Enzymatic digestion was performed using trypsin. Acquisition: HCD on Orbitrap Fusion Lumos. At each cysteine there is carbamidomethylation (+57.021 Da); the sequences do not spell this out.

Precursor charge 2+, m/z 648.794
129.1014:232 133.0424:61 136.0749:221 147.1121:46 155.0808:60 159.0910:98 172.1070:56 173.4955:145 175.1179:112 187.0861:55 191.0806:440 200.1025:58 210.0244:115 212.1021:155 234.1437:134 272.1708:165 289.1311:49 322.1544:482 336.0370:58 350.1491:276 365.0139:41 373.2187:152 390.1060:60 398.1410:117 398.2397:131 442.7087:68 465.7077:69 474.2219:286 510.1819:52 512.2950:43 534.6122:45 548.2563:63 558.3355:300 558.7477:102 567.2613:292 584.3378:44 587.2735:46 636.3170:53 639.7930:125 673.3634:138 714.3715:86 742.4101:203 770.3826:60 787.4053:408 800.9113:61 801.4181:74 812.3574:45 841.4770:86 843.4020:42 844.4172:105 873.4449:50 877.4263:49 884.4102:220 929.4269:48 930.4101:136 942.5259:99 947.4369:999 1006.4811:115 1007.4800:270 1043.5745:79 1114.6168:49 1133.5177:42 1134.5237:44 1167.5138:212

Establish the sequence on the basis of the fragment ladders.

The 2+ precursor ion, m/z 648.794, has neutral mass 1295.573 Da.

In the y series, reading runs from the C-terminus and begins at water plus a proton (19.018):
y1 175.1179: +156.1001 = R
y2 272.1708: +97.0529 = P
y3 373.2187: +101.0479 = T
y5 558.3355: +185.1168 = a gap that may be G + K (this step gives no order)
y6 673.3634: +115.0279 = D
y7 787.4053: +114.0419 = N
y8 947.4369: +160.0316 = C(+57.02)
y9 1133.5177: +186.0808 = W
Mass difference, last y ion to MH+: 163.06 = Y

b ladder from the N-terminus, baseline proton = 1.007:
b2 350.1491: +349.1418 = a gap that may be W + Y (this step gives no order)
b3 510.1819: +160.0328 = C(+57.02)

Sequence with mass gaps: YWCND<185.1168>TPR.

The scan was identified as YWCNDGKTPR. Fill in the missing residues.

185.1168 = GK (calculated 185.116)
Peptide mass: 1295.572 Da (calculated).

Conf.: 0.99
Fragment matches: 947.4369 y8; 322.1544 a2; 787.4053 y7; 558.3355 y5; 567.2613 y9²⁺; 474.2219 y8²⁺; 350.1491 b2; 136.0749 Y immonium; 272.1708 y2; 373.2187 y3; 673.3634 y6; 930.4101 y8-NH3; 639.7930 p-H2O²⁺; 175.1179 y1; 558.7477 y9-NH3²⁺; 159.0910 W immonium; 465.7077 y8-NH3²⁺; 133.0424 C(cam) immonium; 770.3826 y7-NH3; 390.1060 CND internal; 510.1819 b3; 929.4269 y8-H2O; 1134.5237 y9+i; 1133.5177 y9